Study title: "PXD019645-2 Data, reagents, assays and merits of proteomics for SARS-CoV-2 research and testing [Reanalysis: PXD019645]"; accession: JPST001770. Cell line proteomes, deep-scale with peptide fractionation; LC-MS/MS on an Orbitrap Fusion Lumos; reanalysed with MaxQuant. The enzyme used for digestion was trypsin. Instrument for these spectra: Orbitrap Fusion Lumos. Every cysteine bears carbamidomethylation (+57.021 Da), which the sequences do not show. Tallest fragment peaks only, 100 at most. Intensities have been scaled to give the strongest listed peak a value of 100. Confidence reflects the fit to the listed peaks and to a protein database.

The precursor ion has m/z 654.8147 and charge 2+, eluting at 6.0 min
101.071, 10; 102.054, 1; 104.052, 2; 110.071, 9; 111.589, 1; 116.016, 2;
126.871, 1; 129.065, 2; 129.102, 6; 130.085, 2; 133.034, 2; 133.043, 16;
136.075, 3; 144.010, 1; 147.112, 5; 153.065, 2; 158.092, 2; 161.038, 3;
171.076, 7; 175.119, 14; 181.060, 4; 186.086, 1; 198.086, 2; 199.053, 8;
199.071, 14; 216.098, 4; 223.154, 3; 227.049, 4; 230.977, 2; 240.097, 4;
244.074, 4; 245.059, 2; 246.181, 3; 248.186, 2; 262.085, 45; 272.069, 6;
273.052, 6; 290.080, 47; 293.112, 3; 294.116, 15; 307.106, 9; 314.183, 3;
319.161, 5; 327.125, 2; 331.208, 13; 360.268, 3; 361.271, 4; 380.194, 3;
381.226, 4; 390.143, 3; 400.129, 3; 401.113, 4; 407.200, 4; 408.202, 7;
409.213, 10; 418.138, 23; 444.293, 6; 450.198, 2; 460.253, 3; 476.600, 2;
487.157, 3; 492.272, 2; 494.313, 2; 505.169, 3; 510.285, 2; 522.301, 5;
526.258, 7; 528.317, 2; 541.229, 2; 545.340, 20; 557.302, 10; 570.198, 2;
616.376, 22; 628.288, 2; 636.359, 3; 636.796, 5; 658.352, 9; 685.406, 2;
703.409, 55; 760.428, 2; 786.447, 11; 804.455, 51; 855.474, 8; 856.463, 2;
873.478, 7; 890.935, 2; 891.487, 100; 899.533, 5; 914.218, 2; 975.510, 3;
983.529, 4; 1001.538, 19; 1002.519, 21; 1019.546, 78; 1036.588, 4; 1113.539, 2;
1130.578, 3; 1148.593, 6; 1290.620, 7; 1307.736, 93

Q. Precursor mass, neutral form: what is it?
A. Computed: 1307.615 Da. Method: (m/z − 1.00728) × 2.

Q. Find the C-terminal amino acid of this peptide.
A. Arginine, R.

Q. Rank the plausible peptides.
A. CEQSTSATLGVR [99%]

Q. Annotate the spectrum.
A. immonium Q = 101.07, immonium E = 102.05, a1 = 133.04, y1-17 = 158.09, y1 = 175.12, QS-18 internal = 198.09, QS internal = 216.10, a2 = 262.09, b2-18 = 272.07, b2 = 290.08, y3-17 = 314.18, y3 = 331.21, a3 = 390.14, b3-18 = 400.13, b3-17 = 401.11, b3 = 418.14, y4 = 444.29, b4-18 = 487.16, b4 = 505.17, y5-17 = 528.32, y5 = 545.34, y6 = 616.38, y7 = 703.41, y8-18 = 786.45, y8 = 804.46, y9-18 = 873.48, y9 = 891.49, y10-18 = 1001.54, y10-17 = 1002.52, y10 = 1019.55, y11-18 = 1130.58, y11 = 1148.59

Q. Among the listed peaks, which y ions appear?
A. y1, y3, y4, y5, y6, y7, y8, y9, y10 and y11.